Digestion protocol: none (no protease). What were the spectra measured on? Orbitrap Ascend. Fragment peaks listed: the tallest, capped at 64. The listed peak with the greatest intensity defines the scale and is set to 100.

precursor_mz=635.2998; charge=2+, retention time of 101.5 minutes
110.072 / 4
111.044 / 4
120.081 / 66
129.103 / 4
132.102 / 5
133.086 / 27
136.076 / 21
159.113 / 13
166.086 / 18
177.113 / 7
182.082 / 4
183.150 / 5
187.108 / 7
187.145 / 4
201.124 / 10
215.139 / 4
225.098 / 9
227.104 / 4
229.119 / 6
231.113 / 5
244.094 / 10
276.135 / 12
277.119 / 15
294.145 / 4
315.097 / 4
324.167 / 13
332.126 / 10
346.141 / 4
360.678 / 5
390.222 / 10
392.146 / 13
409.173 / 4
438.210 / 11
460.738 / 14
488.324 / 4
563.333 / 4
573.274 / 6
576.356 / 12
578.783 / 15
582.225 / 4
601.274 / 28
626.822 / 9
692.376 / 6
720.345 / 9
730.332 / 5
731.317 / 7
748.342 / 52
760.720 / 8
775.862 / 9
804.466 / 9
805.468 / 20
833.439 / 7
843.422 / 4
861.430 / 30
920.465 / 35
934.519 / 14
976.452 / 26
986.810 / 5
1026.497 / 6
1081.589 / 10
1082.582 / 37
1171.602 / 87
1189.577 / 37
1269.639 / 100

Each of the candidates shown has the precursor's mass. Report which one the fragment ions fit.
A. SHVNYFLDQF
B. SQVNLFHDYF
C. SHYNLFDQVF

The answer is SHVNYFLDQF, option A. b and y ions with a match: 10 for A, 1 for B and 2 for C.

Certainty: firm, 99%
Ions assigned:
  110.072 H immonium
  120.081 F immonium
  136.076 Y immonium
  166.086 y1
  225.098 b2
  276.135 y2-H2O
  277.119 y2-NH3
  294.145 y2
  324.167 b3
  392.146 y3-NH3
  409.173 y3
  438.210 b4
  601.274 b5
  720.345 a6
  730.332 b6-H2O
  731.317 b6-NH3
  748.342 b6
  843.422 b7-H2O
  861.430 b7
  976.452 b8